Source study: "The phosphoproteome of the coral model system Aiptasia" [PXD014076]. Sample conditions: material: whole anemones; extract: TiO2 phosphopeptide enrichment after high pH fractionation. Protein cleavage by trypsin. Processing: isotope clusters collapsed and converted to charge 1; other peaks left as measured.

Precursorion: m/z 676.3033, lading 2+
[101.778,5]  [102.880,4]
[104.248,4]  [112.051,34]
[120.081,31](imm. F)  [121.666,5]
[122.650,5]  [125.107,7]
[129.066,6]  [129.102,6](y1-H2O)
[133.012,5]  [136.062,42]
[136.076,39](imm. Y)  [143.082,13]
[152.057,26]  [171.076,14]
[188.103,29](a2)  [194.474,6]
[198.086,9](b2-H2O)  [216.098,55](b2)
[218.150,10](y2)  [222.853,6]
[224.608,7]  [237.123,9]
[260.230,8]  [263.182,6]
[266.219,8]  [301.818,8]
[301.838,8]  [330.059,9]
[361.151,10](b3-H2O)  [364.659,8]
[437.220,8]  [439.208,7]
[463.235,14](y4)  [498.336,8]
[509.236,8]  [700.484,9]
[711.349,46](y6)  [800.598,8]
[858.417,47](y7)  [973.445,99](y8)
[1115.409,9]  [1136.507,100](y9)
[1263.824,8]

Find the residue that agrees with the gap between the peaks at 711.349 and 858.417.
The residue matching the gap of 147.068 is phenylalanine (F), residue mass 147.068.

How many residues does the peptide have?
Peptide length = 11 residues.

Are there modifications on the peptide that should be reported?
None to report.

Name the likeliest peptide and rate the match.
#1 NTYDFFTNMAK (0.99)

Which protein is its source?
Peptidase S1 domain-containing protein (A0A913Y0L6), residues 254 to 264.